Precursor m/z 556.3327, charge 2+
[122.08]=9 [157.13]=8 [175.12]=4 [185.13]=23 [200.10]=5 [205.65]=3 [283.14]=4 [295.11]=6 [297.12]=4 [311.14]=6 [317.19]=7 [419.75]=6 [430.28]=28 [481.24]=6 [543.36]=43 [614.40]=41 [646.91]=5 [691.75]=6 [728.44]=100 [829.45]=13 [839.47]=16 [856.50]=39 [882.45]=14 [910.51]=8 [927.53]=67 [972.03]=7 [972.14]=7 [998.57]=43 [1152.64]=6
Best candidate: IAAQNAILAAR
ID confidence: 99%
Other possibilities: n/a
Molecular formula: C48H86N16O14
Share of listed intensity explained: 82%
Organism: Spironucleus salmonicida
Observed mass: 1110.651 Da
Fragment assignments: [(175.12, "y1"), (317.19, "y3"), (430.28, "y4"), (543.36, "y5"), (614.40, "y6"), (728.44, "y7"), (856.50, "y8"), (927.53, "y9"), (998.57, "y10"), (185.13, "b2"), (839.47, "y8-NH3"), (910.51, "y9-NH3"), (481.24, "b5-NH3"), (157.13, "a2"), (200.10, "int(AQ)")]

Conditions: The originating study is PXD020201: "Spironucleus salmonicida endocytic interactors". The biological source of the sample is Spironucleus salmonicida. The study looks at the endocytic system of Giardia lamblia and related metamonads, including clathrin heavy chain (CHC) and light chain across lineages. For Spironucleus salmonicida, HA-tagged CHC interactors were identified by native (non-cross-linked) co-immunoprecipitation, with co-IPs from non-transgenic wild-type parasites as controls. Native anti-HA co-immunoprecipitation from wild-type and HA-CHC transgenic S. salmonicida trophozoites without cross-linking; SDS-PAGE, Instant blue staining, in-gel trypsin digestion; label-free LC-MS/MS on Orbitrap Fusion Lumos; Scaffold spectral-count filtering. The enzyme used for digestion was trypsin. The spectra were recorded on Orbitrap Fusion Lumos.